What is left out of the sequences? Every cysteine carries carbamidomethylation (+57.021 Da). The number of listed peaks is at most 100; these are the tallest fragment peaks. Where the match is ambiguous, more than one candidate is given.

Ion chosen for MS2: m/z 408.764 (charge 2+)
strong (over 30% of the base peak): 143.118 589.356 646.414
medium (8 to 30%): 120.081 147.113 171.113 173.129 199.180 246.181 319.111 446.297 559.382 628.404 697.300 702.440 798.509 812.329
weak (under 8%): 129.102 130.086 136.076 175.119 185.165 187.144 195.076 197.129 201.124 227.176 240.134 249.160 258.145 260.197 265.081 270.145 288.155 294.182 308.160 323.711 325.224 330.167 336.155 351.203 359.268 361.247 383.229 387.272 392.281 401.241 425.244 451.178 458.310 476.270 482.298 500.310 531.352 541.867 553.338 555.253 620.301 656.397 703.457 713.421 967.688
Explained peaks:
y1-H2O 129.102
y1-NH3 130.086
a2 143.118
y1 147.113
b2 171.113
internal-LS-CO 173.129
internal-LS 201.124
b3-H2O 240.134
y2 246.181
b3 258.145
internal-SLS-H2O 270.145
internal-SLS 288.155
y6(2+) 323.711
y3 359.268
internal-LSLS 401.241
y4 446.297
b6-H2O 553.338
y5 559.382
y6-H2O 628.404
y6 646.414
Top hit: GLSLSIVK 99%
Bond coverage: 6 of 7; Precursor neutral mass: 815.513 Da; Residues whose order the peaks leave open: G1-L2

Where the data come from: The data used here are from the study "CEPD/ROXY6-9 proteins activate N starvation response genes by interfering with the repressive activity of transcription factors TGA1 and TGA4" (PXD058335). Organism of origin: Arabidopsis thaliana. The sample: strain: Col-0; material: root; treatment: biotin 150 µM, 1 h; extract: streptavidin pull-down of biotinylated proteins. Proteins were subjected to digestion with trypsin. Mass spectrometer used: Q Exactive HF. Fragment peaks have been charge-reduced to 1+ wherever their charge could be determined.